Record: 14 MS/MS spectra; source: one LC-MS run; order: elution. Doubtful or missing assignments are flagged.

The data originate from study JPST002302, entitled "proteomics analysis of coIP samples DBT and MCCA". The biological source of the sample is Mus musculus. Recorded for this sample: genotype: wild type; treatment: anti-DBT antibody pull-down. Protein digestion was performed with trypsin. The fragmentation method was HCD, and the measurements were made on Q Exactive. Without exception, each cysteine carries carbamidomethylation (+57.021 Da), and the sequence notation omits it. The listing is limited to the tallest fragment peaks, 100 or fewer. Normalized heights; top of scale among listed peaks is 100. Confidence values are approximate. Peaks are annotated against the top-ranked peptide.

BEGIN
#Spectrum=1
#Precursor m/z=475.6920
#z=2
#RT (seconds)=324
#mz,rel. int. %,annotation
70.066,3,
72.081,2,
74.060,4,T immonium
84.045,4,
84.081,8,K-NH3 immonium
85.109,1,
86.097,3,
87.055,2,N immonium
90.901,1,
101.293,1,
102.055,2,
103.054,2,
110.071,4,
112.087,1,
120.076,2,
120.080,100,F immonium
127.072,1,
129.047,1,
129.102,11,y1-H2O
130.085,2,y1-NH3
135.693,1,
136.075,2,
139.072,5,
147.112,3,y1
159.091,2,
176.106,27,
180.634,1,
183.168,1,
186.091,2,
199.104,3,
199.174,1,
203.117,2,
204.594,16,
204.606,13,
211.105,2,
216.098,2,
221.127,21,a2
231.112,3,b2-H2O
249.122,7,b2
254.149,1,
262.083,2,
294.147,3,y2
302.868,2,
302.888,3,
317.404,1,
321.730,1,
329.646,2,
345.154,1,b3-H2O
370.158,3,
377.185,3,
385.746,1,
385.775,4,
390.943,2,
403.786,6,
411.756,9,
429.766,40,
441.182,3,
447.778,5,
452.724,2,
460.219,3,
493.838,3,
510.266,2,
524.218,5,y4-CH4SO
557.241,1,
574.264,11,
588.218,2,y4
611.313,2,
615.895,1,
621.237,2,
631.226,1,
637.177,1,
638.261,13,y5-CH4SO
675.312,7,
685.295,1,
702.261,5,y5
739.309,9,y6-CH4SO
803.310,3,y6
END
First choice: FTNM(+31.99)MM(+15.99)K
Probability: 40%
Could also be: FTNMM(+31.99)M(+15.99)K (35%)
The site of the modification is ambiguous.

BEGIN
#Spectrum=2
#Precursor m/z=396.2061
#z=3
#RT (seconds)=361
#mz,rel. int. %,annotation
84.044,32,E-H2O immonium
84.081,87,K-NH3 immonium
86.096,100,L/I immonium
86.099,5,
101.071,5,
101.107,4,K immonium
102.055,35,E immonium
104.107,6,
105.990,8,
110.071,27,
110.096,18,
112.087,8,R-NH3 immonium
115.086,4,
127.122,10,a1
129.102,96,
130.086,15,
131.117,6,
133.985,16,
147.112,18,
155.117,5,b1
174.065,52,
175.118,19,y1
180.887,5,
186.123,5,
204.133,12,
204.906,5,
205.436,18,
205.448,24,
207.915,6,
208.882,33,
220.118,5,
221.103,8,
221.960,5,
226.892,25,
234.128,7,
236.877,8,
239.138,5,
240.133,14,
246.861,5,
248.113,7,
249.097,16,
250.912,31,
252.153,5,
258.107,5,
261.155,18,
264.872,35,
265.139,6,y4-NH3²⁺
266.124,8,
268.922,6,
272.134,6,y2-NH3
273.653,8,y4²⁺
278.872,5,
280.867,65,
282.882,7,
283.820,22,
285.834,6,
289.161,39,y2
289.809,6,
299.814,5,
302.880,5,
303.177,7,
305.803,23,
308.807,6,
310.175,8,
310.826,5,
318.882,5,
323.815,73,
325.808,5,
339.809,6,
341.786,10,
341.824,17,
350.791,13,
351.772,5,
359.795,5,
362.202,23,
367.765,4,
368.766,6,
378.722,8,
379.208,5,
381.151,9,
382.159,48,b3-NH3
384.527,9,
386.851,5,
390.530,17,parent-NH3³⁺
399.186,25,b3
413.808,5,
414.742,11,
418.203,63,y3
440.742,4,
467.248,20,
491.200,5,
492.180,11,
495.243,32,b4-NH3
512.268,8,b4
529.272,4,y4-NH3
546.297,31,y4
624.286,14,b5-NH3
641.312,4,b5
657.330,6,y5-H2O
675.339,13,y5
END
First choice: (+26.02)-KEDIEKENR
Probability: 25%
Could also be: none close

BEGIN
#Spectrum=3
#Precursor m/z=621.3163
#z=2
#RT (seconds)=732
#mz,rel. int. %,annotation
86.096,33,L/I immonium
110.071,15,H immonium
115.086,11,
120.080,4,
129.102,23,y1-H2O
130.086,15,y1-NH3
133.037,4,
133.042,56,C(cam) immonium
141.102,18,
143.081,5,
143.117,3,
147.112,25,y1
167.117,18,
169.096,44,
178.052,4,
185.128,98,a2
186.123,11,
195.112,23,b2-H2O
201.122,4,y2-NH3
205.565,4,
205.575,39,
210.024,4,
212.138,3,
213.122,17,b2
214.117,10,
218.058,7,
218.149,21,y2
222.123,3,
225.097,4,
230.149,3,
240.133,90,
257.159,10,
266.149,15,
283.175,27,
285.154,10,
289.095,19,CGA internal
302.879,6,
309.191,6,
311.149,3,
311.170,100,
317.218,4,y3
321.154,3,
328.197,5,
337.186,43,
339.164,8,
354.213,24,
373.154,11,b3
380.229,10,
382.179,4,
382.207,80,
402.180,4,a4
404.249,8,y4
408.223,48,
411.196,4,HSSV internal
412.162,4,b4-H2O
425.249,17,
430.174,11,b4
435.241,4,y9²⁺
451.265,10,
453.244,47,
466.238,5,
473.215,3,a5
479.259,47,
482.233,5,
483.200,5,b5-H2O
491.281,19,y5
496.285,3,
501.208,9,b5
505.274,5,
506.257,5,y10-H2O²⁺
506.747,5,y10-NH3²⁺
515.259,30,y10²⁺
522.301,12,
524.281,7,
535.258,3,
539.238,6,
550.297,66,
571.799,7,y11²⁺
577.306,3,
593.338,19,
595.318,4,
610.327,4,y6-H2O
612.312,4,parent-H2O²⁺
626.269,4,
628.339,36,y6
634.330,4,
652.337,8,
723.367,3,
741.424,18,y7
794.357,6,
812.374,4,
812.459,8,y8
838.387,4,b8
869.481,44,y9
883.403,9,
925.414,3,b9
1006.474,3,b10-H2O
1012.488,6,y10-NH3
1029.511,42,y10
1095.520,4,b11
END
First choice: (+42.01)-GLCGAIHSSVAK
Probability: 55%
Could also be: none close

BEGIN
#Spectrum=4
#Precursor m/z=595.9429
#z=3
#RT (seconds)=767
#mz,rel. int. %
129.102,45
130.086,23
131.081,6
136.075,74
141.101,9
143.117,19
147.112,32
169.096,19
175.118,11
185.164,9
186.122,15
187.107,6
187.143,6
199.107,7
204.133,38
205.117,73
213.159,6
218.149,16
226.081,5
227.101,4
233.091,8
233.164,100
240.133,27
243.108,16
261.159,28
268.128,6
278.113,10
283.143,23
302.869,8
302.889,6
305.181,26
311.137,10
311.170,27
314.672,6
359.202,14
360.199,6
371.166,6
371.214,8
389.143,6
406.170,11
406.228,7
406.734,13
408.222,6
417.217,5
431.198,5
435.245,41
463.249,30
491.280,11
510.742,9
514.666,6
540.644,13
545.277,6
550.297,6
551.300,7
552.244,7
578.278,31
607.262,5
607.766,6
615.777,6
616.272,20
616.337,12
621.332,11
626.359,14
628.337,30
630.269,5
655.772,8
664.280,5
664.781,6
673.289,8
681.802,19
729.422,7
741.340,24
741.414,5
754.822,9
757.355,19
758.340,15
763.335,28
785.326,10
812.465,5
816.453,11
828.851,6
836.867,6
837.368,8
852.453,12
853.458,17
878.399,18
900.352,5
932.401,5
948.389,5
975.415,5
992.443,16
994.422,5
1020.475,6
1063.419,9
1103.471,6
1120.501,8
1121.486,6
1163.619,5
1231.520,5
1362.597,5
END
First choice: unassigned

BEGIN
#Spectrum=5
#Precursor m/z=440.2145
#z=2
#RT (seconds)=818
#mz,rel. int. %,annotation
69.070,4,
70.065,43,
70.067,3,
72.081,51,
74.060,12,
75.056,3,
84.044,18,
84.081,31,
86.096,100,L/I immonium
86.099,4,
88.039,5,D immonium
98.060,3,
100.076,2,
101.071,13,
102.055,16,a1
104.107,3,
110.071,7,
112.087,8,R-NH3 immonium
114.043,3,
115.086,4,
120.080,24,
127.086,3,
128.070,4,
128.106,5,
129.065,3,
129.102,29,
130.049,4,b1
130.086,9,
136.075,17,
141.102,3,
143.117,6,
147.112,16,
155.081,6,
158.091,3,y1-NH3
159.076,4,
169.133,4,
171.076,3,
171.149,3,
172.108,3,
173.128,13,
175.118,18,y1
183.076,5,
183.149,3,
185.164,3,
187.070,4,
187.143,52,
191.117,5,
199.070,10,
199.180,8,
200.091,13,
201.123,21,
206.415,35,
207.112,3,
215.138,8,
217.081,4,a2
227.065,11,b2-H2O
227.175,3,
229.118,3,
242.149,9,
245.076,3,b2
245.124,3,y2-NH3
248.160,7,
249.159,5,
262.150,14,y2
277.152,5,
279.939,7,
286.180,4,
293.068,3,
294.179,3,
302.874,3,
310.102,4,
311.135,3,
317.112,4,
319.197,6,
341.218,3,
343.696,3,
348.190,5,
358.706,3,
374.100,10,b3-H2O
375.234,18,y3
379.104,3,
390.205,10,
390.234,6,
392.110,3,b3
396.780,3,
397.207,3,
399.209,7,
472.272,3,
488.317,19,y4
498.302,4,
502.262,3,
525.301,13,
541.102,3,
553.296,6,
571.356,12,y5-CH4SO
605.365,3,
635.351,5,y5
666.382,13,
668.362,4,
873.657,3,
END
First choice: (+42.01)-SDM(+15.99)LLSR
Probability: 70%
Could also be: none close

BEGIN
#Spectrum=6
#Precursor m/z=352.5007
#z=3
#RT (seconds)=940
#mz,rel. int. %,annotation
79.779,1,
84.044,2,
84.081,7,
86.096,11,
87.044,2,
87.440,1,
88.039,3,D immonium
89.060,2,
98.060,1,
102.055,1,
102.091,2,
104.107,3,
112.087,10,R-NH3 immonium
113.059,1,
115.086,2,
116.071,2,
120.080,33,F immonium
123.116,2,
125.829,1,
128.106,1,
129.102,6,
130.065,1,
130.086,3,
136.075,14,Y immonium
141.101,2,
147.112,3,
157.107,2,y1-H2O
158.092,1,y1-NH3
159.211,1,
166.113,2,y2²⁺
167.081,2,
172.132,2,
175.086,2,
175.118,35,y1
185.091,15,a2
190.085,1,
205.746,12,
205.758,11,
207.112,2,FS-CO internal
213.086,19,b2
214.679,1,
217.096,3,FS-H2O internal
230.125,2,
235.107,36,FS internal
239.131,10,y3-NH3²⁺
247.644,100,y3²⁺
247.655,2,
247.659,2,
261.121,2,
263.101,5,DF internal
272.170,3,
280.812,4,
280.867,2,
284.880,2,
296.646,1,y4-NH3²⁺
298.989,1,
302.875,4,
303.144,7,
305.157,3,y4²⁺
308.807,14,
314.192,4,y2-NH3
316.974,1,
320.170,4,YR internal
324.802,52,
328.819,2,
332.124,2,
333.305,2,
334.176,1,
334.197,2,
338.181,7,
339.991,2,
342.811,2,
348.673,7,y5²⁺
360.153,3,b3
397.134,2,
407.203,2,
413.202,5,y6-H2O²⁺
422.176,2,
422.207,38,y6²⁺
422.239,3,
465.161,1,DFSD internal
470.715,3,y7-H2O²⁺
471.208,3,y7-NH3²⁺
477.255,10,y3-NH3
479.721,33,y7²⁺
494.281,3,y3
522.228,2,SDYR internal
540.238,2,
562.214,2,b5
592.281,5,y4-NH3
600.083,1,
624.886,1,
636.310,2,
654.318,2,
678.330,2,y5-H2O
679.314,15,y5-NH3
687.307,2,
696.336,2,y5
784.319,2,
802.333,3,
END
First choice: PDFSDYRR
Probability: 99%
Could also be: none close
Explained intensity: 65%
Bonds covered: 7 of 7
Organism: Mus musculus
Residues the ladder does not order: none

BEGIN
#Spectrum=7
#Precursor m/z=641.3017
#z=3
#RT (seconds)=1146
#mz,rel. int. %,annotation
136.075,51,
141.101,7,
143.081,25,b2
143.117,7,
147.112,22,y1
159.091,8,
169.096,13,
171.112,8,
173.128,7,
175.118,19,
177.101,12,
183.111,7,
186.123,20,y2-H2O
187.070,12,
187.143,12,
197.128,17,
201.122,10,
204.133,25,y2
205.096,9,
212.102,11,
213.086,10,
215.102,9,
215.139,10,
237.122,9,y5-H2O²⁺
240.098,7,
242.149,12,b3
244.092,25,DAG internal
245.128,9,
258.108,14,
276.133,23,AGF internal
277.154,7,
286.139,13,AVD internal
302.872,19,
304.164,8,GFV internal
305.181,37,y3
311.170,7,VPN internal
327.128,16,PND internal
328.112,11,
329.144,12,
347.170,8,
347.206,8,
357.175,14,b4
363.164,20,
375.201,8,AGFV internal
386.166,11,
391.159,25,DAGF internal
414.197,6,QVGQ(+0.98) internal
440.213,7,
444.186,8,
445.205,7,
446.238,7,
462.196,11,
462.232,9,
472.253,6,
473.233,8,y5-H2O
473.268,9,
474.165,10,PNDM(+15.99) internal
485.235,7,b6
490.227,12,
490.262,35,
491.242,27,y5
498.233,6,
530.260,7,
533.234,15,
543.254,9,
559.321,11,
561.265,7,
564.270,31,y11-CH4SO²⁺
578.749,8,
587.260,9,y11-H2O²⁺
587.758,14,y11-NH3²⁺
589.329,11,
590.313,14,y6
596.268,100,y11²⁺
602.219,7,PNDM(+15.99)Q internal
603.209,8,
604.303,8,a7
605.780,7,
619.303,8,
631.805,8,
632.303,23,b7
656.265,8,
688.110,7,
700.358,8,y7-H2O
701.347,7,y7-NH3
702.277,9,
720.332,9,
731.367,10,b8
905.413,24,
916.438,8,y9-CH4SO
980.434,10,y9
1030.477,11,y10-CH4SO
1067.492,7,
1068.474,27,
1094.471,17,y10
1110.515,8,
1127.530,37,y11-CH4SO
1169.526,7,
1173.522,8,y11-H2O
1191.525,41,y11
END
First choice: AAVDAGFVPNDM(+15.99)QVGQ(+0.98)TGK
Probability: 55%
Could also be: AAVDAGFVPN(+0.98)DM(+15.99)QVGQTGK (20%); AAVDAGFVPNDM(+15.99)Q(+0.98)VGQTGK (15%)
The site of the modification is ambiguous.
Organism: Mus musculus

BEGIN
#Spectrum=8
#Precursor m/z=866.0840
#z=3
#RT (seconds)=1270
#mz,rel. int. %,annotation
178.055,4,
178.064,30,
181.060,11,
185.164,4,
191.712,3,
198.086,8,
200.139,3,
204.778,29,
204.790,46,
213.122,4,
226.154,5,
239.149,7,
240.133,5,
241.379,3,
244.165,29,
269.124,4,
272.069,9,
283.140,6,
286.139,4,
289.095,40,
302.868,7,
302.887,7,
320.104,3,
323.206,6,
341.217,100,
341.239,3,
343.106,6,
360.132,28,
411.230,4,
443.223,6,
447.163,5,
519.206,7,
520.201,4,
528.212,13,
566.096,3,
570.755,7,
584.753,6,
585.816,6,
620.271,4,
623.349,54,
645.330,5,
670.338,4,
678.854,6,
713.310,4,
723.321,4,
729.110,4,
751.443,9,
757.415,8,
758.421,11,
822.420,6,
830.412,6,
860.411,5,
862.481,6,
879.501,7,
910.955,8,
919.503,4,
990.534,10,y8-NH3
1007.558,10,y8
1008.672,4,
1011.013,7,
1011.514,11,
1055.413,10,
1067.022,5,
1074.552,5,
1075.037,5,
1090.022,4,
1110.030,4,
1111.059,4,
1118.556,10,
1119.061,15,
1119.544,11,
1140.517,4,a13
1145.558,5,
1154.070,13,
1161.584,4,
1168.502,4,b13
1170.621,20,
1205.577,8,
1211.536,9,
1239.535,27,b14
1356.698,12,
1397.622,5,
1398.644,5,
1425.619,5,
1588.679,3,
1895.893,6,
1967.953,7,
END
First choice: GPPLGGGEGETESADTMPFVM(+15.99)LTRK picked at isotope +3
Probability: 40%
Could also be: none close

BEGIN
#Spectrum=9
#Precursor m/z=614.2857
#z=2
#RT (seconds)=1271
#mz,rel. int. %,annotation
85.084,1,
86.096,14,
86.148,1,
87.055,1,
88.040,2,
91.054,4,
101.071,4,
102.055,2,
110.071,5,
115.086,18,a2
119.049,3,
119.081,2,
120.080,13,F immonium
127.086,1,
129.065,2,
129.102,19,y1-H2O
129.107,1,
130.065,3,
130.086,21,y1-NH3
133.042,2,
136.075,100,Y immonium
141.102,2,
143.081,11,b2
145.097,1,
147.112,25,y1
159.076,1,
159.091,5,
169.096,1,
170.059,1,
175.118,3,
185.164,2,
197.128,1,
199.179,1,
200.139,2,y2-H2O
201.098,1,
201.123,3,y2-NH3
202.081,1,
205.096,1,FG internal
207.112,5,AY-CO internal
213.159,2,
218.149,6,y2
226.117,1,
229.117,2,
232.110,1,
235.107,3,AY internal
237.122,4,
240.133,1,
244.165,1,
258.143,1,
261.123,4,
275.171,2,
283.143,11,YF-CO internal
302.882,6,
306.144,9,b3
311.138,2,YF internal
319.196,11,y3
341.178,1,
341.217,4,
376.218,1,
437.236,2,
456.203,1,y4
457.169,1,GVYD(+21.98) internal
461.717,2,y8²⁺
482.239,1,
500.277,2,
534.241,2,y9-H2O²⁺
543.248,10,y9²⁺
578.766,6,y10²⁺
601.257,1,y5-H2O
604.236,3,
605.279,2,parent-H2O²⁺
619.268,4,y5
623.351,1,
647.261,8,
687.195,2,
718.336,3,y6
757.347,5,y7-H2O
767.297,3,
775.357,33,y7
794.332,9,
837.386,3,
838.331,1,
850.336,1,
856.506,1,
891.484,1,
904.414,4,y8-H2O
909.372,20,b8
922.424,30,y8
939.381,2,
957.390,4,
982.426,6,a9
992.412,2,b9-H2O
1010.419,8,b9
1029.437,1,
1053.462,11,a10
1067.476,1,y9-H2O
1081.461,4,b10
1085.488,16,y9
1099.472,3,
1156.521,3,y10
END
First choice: AAYFGVYDTAK + a sodium ion in place of a proton (+21.982 Da) (site open)
Probability: 90%
Could also be: none close
Organism: Mus musculus

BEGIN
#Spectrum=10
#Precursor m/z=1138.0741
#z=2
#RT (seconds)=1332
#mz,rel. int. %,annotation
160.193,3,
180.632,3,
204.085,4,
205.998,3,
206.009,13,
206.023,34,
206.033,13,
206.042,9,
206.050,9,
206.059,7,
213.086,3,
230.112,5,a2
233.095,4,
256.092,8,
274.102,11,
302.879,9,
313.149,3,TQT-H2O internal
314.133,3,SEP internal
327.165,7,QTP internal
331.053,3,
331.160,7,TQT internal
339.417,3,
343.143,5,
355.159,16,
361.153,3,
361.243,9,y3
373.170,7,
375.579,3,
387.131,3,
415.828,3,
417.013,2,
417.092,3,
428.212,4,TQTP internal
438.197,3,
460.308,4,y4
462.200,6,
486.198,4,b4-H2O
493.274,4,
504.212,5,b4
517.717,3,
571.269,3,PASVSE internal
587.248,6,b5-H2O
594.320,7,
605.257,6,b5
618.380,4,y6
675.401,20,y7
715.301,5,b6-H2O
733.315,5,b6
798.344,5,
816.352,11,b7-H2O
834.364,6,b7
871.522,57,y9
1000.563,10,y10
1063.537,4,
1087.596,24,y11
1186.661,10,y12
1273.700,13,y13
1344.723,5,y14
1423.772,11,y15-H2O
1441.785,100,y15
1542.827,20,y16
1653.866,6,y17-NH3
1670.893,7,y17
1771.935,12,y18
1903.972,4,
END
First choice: (+43.01)-DVVM(+15.99)TQTPASVSEPVGGTVTIK
Probability: 60%
Could also be: none close

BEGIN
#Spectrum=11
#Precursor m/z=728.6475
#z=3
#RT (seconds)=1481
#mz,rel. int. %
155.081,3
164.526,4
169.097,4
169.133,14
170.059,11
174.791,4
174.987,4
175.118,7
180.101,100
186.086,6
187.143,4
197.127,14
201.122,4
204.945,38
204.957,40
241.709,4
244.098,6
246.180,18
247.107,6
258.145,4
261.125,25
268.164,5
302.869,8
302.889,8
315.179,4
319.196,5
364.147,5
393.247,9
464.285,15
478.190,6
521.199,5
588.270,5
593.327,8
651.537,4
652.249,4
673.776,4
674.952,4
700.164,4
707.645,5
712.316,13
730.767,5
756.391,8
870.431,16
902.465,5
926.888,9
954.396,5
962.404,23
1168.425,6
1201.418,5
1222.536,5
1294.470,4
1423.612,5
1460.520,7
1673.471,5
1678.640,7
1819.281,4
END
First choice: unidentified

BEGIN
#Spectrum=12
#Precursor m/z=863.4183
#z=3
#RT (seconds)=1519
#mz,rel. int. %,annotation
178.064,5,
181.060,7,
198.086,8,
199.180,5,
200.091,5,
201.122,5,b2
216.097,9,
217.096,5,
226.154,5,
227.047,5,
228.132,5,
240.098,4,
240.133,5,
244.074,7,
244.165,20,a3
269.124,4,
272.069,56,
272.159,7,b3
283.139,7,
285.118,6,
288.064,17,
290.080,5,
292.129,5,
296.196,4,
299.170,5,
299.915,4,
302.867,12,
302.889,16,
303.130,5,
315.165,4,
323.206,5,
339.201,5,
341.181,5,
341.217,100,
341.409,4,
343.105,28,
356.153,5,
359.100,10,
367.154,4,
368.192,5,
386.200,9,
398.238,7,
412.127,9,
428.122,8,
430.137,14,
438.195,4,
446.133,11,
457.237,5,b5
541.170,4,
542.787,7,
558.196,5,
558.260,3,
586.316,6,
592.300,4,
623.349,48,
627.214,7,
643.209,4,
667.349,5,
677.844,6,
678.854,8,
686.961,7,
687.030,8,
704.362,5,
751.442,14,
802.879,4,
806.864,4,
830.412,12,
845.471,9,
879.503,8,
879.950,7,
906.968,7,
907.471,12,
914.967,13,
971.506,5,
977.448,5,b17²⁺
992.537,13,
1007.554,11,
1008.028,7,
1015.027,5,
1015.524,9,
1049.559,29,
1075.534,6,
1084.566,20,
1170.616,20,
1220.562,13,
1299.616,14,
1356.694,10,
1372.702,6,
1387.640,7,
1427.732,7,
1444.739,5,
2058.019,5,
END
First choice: VTAGQHCDNLRSTRDEINELTR picked at isotope +3
Probability: 25%
Could also be: none close

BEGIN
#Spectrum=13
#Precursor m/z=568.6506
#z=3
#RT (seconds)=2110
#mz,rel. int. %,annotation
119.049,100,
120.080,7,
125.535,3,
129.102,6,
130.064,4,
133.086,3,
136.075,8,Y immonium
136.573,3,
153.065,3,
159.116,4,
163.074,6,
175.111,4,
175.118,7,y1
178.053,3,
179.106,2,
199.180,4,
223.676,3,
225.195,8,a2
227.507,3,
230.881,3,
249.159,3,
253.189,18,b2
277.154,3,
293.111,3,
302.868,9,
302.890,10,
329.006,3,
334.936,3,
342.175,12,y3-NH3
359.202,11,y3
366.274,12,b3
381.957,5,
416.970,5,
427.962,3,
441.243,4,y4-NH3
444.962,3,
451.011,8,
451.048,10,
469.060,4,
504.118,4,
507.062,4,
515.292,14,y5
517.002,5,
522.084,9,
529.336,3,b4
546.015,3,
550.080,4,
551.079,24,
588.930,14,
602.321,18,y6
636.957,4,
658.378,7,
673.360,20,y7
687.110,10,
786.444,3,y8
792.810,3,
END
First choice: (+26.02)-LLIYSTSNLASGVPSR
Probability: 85%
Could also be: none close
Explained intensity: 30%
Bonds covered: 9 of 15
Organism: Mus musculus
Residues the ladder does not order: L1-L2, S5-N8, G12-V13, P14-S15

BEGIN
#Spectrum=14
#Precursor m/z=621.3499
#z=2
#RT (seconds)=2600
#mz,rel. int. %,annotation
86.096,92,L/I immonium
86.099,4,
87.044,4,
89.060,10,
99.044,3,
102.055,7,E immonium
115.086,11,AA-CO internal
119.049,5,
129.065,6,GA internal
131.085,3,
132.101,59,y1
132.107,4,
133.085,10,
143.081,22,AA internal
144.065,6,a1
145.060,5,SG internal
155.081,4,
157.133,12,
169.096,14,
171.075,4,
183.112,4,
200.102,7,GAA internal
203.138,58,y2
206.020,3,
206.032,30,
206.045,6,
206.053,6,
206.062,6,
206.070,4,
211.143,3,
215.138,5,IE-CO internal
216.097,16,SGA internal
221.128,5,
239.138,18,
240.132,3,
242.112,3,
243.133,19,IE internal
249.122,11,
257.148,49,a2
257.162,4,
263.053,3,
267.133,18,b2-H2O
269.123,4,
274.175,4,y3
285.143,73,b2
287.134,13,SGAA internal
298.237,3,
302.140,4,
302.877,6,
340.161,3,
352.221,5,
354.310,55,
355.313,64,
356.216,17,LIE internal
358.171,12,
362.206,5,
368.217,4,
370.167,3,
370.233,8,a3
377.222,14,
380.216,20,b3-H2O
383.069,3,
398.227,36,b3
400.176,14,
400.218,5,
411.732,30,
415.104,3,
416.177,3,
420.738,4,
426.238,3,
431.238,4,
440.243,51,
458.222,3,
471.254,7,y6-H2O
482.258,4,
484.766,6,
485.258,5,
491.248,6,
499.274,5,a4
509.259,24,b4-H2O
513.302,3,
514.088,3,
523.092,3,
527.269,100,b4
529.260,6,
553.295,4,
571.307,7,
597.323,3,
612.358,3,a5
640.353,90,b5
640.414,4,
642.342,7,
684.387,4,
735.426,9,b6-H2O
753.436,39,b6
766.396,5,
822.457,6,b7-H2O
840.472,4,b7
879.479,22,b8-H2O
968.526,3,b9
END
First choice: (+42.01)-ELIEIISGAAAL
Probability: 85%
Could also be: none close
Explained intensity: 61%
Bonds covered: 9 of 11
Residues the ladder does not order: E1-L2, G8-A9